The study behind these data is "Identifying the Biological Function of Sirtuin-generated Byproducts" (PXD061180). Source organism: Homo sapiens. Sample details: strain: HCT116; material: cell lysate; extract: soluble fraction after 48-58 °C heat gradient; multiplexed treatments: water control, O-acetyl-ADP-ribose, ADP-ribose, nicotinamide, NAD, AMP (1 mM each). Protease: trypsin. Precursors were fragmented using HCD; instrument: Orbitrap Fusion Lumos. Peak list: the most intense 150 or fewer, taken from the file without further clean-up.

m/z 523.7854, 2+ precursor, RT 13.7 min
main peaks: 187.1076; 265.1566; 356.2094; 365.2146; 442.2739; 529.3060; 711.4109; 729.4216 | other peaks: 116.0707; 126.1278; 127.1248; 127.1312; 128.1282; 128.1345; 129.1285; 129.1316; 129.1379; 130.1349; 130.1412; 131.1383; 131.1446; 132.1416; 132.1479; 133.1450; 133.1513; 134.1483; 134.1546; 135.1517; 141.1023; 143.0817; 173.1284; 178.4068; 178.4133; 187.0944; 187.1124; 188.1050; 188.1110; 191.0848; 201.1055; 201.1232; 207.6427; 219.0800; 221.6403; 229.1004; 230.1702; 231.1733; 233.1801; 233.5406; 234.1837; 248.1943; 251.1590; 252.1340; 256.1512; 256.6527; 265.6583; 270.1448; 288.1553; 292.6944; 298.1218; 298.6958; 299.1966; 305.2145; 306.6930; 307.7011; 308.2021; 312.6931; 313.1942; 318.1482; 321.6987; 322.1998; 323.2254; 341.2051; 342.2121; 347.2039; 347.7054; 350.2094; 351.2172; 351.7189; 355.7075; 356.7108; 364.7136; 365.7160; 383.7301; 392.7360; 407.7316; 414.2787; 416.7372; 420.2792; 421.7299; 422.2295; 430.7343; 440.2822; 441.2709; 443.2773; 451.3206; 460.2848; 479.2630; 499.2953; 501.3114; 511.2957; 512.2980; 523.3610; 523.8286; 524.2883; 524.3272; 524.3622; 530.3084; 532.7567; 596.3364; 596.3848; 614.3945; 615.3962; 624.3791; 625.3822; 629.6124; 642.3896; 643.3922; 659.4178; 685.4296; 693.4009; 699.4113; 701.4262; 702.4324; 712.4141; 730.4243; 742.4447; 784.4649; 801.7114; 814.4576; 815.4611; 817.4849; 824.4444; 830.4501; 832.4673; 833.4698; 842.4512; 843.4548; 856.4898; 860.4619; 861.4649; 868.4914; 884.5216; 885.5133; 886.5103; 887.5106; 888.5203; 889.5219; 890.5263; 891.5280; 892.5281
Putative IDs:
1) [TMTpro]-HSISMPA - probable, 95%
Modifications: a TMTpro tag on the N-terminus; Molecular formula: C39[13C]7H76N10[15N]2O13S; Calculated monoisotopic mass: 1045.5551 Da; Neutral mass: 1045.556 Da; Termini: one end was not made by the enzyme
Interpreted peaks:
ion	m/z
y2	187.1076
y3	318.1482
b1	442.2739
b2	529.3060
b3	642.3896
b4	729.4216
b4 2+	365.2146
b5	860.4619
b5 2+	430.7343
b6 2+	479.2630
b2-H2O	511.2957
b3-H2O	624.3791
b4-H2O	711.4109
b4-H2O 2+	356.2094
b5-H2O	842.4512
b5-H2O 2+	421.7299
a1	414.2787
a2	501.3114
a3	614.3945
a4	701.4262
a5	832.4673
SI-CO internal	173.1284
SM-CO internal	191.0848
MP-CO internal	201.1055
SI internal	201.1232
SM internal	219.0800
MP internal	229.1004
SIS-H2O internal	270.1448
SIS internal	288.1553
cleaved tag	305.2145
tag reporter	126.1278
tag reporter	127.1248
tag reporter	127.1312
tag reporter	128.1282
tag reporter	128.1345
tag reporter	129.1285
tag reporter	129.1316
tag reporter	129.1379
tag reporter	130.1349
tag reporter	130.1412
tag reporter	131.1383
tag reporter	131.1446
tag reporter	132.1416
tag reporter	132.1479
tag reporter	133.1450
tag reporter	133.1513
tag reporter	134.1483
tag reporter	134.1546
tag reporter	135.1517
y2 13C	188.1110
b4-H2O 2+ 13C	356.7108
b4 2+ 13C	365.7160
b5-H2O 2+ 13C	422.2295
b1 13C	443.2773
b2-H2O 13C	512.2980
b2 13C	530.3084
a3 13C	615.3962
b3-H2O 13C	625.3822
b3 13C	643.3922
a4 13C	702.4324
b4-H2O 13C	712.4141
b4 13C	730.4243
a5 13C	833.4698
b5-H2O 13C	843.4548
b5 13C	861.4649